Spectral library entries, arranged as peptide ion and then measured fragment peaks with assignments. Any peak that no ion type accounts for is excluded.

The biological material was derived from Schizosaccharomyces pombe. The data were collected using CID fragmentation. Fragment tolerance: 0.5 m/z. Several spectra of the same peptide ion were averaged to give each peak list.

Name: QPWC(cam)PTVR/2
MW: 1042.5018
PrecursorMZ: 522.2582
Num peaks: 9
395.30 5 b_3-NH3
409.70 18 y_6(2+)
412.20 3 b_3
472.30 37 y_4
473.20 3 y_4 iso1
513.30 100 prec-H2O(2+)
555.10 12 b_4-NH3
632.40 7 y_5
818.40 4 y_6
Confidence: 0.99